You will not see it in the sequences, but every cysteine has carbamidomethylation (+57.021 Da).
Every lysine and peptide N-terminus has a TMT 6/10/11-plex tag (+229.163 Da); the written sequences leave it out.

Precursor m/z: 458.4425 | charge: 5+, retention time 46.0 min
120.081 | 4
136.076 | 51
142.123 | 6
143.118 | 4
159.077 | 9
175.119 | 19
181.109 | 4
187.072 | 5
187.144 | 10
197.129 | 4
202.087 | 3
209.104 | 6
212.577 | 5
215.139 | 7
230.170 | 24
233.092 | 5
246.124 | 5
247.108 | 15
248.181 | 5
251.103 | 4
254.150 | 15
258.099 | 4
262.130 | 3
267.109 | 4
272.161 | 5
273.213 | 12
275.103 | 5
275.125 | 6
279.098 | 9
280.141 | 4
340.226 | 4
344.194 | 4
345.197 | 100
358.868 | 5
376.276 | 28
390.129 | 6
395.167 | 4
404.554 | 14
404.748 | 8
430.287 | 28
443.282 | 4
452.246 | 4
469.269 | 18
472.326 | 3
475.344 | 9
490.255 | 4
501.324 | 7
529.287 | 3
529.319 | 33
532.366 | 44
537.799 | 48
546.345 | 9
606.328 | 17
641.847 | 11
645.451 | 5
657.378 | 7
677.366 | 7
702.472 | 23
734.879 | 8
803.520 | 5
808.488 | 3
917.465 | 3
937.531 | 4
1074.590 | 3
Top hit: DLAQYDAAHHEEFKR
Match probability: 99%
PTMs: only the fixed ones
Theoretical neutral mass: 2287.1751 Da
Error: +0.4 ppm
Matched intensity: 65%
Bonds covered: 12 of 14
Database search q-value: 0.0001
From protein: Nucleobindin-1 (Nucb1, Q02819)
Residues: 163-177
Taxon: Mus musculus
Measured neutral mass: 2287.176 Da
Peak annotations: 120.081 -> F immonium | 136.076 -> Y immonium | 159.077 -> internal-DA-CO | 175.119 -> y1 | 181.109 -> internal-AH-CO | 187.072 -> internal-DA | 209.104 -> internal-AH | 230.170 -> intact tag | 251.103 -> internal-YD-CO | 267.109 -> internal-HE | 275.125 -> internal-HH | 279.098 -> internal-YD | 280.141 -> internal-AAH | 340.226 -> y3 2+ | 345.197 -> b1 | 358.868 -> y6 3+ | 395.167 -> internal-DAAH | 404.554 -> y7 3+ | 404.748 -> y4 2+ | 430.287 -> a2 | 469.269 -> y5 2+ | 490.255 -> y10 3+ | 501.324 -> a3 | 529.287 -> y6-NH3 2+ | 529.319 -> b3 | 537.799 -> y6 2+ | 606.328 -> y7 2+ | 641.847 -> y8 2+ | 657.378 -> b4 | 677.366 -> y9 2+ | 734.879 -> y10 2+ | 808.488 -> y4 | 917.465 -> b6-H2O | 937.531 -> y5 | 1074.590 -> y6

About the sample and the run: Sample species: Mus musculus. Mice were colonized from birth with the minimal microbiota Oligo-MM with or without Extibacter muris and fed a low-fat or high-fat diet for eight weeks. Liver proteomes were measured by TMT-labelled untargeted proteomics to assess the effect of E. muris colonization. Sample details: material: liver. Proteins were proteolysed with trypsin. Tandem mass spectra were obtained on Q Exactive HF.